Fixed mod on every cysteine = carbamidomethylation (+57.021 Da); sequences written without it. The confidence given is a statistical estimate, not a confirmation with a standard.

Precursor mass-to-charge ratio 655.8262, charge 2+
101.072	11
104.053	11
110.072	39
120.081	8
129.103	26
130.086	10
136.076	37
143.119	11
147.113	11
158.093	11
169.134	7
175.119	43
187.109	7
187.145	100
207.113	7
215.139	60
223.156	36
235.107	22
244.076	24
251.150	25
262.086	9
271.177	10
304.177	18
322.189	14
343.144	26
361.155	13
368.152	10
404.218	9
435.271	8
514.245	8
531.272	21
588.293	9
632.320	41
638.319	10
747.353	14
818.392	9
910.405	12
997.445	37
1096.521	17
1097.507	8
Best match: TLVSYDTPGMAR (0.99)
PTMs: none; Explained intensity: 52%; Observed mass: 1309.638 Da
Marked peaks: imm M = 104.053 | imm Y = 136.076 | y1-NH3 = 158.093 | y1 = 175.119 | internal VS = 187.109 | a2 = 187.145 | b2 = 215.139 | y5-NH3 = 514.245 | y5 = 531.272 | y6 = 632.320 | y7 = 747.353 | y8 = 910.405 | y9 = 997.445 | y10 = 1096.521

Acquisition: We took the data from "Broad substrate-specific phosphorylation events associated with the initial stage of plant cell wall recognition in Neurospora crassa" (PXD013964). The sample was prepared from Neurospora crassa. The sample: strain: FGSC 2489; genotype: wild type; medium: Vogel's salts, pre-grown on 2% sucrose; treatment: D-galacturonic acid + L-rhamnose; dose: 1 mM each; time: 2 minute. Protease used: trypsin. Acquisition instrument: Q Exactive.